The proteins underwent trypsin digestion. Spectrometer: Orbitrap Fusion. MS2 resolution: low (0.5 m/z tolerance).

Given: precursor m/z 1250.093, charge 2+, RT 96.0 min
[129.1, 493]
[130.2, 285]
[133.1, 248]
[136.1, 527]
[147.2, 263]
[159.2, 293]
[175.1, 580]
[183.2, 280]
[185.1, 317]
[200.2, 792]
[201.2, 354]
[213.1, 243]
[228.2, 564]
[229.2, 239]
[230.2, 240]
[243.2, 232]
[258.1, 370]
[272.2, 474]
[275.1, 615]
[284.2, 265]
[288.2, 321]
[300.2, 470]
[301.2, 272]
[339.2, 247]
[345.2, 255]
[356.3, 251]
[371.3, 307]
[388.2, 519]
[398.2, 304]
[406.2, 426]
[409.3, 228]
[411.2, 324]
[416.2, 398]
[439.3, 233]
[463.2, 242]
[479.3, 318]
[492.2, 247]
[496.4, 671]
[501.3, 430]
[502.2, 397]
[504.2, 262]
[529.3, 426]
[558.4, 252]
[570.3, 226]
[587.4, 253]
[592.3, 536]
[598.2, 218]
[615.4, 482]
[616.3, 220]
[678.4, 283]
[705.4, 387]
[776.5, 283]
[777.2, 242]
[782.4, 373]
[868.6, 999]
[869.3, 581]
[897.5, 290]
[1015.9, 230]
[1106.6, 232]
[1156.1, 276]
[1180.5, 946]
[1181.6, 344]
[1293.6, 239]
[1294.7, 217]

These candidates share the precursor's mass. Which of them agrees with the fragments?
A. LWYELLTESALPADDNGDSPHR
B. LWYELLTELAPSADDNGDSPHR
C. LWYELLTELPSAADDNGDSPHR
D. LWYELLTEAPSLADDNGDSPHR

LWYELLTESALPADDNGDSPHR (A). A count of matched b and y ions gives 11 for A, 9 for B, 9 for C and 9 for D.

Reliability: 99%
Peak identities: 175.1 [y1]; 409.3 [y3]; 496.4 [y4]; 782.4 [y7]; 897.5 [y8]; 1180.5 [y11]; 1293.6 [y12]; 300.2 [b2]; 463.2 [b3]; 592.3 [b4]; 705.4 [b5]; 272.2 [a2]; 136.1 [imm(Y)]; 159.2 [imm(W)]; 1181.6 [y11 iso1]; 1294.7 [y12 iso1]